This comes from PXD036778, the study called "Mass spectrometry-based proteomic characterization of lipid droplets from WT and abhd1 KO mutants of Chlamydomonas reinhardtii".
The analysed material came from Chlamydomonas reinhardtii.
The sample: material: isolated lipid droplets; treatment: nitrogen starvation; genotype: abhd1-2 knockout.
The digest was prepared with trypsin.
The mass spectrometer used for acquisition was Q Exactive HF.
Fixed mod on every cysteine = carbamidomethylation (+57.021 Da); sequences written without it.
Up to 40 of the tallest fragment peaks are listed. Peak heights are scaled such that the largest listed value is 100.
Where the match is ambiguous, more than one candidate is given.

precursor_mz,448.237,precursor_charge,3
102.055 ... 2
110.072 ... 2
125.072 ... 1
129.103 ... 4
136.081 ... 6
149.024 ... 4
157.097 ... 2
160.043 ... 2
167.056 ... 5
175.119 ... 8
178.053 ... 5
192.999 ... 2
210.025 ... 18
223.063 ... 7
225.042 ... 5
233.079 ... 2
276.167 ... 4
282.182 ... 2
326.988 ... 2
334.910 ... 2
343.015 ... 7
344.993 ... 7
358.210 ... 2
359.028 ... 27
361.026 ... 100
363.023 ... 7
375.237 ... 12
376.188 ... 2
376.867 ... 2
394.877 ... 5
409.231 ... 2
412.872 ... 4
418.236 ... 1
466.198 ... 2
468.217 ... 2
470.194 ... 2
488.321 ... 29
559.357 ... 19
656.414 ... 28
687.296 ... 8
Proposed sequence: ADKDQEPALVTR - near certain
Mods: none
Molecular formula: C56H95N17O21
Monoisotopic mass: 1341.6888 Da
Intensity explained: 32%
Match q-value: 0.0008
Taxon: Chlamydomonas reinhardtii
Observed mass: 1341.689 Da
Peptide ends: one end was not made by the enzyme
Order not shown by the fragments: A1-E6
Peak labels:
| m/z | ion |
|---|---|
| 102.055 | immonium E |
| 175.119 | y1 |
| 276.167 | y2 |
| 282.182 | int PAL |
| 358.210 | y3-NH3 |
| 375.237 | y3 |
| 488.321 | y4 |
| 559.357 | y5 |
| 656.414 | y6 |
| 687.296 | b6 |